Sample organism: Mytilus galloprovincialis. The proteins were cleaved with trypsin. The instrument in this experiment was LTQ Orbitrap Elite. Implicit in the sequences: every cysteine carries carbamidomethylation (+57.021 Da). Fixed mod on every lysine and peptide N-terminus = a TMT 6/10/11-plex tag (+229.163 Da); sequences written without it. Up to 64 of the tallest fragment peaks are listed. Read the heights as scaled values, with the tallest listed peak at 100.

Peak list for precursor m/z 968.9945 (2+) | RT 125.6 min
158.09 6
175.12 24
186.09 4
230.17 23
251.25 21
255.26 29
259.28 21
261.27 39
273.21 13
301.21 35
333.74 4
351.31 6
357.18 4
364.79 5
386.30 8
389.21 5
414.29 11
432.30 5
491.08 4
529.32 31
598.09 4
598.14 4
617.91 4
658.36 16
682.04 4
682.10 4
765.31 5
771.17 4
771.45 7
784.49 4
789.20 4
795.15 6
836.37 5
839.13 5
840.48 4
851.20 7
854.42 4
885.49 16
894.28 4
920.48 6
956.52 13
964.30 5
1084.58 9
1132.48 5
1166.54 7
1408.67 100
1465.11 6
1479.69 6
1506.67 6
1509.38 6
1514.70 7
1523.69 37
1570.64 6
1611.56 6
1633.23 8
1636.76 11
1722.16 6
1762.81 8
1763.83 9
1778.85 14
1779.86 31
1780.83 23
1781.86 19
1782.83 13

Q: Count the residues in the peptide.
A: Peptide length = 15 residues.

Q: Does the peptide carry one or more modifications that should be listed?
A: Yes, list deamidation on N3.

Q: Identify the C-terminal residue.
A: R = arginine.

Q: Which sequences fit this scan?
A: AIN[Deamidated]ELNAQYATEVDR
ID confidence: confident
Competing matches: none found

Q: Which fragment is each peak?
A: 158.09 y1-17, 175.12 y1, 186.09 internal NA, 230.17 intact tag, 273.21 a1, 301.21 b1, 357.18 internal ELN, 386.30 a2, 389.21 y3, 414.29 b2, 529.32 b3, 658.36 b4, 771.45 b5, 836.37 y7-17, 885.49 b6, 956.52 b7, 1084.58 b8, 1166.54 y10, 1408.67 y12, 1506.67 y13-17, 1523.69 y13

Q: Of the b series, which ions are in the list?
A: b1, b2, b3, b4, b5, b6, b7 and b8.

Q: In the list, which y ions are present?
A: y1, y3, y10, y12 and y13.